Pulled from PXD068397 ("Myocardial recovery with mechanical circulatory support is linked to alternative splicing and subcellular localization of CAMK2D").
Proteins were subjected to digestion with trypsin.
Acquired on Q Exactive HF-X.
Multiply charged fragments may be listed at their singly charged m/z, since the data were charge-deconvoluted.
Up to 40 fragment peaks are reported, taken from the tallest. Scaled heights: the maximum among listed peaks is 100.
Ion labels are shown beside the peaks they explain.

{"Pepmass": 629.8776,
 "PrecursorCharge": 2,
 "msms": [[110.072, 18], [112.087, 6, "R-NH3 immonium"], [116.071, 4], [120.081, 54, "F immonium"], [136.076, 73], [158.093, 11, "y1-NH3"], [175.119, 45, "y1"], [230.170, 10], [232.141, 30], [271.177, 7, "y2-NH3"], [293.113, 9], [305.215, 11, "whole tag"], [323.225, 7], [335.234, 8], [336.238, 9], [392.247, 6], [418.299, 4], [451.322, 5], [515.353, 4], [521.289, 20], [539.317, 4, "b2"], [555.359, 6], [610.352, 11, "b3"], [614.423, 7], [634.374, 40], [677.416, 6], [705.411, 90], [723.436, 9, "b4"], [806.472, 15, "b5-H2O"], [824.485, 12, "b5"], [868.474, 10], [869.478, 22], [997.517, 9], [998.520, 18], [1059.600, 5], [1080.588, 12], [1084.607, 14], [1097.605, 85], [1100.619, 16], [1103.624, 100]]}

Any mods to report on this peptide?
Yes, the peptide carries a TMTpro tag on the N-terminus.

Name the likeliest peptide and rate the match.
(+304.21)-FSALTFLR
Reliability: 95%

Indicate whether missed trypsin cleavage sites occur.
No site was missed.